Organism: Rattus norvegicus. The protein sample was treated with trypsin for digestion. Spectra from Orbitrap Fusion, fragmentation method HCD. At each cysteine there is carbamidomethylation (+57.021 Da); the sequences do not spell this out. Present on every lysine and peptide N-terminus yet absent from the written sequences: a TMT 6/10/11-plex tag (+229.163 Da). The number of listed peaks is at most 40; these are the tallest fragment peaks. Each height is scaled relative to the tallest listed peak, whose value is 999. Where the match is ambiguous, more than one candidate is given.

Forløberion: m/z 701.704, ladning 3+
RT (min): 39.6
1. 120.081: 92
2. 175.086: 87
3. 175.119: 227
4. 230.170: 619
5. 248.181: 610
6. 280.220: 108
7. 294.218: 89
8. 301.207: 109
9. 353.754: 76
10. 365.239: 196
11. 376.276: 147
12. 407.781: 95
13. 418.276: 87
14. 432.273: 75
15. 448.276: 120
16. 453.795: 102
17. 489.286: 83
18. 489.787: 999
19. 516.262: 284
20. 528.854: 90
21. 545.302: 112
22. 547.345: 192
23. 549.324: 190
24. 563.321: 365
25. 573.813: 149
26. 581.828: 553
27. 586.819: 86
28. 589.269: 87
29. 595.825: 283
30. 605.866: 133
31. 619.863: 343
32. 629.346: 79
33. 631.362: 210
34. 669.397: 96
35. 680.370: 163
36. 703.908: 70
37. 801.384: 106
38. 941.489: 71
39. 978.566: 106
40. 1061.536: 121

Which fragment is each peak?
489.787,b4²⁺
230.170,cleaved tag
563.321,b5²⁺
619.863,b6²⁺
175.119,y1
680.370,p-CH4SO³⁺
1061.536,y9-CH4SO
801.384,y7-CH4SO
978.566,b4
669.397,b7²⁺
120.081,F immonium
294.218,b1²⁺
432.273,b3²⁺
703.908,b8-H2O²⁺

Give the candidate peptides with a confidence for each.
KFEDFLVSM[Oxidation]ENNR - 99%

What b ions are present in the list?
b1, b3, b4, b5, b6 and b7.

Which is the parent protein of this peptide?
Spectrin beta chain (LOC314251, A6HCB4), residues 1209 to 1221; number of other genes with the same peptide: 1.

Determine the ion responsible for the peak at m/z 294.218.
Identity of m/z 294.218: b1²⁺ - the first residue (K), charge 2+.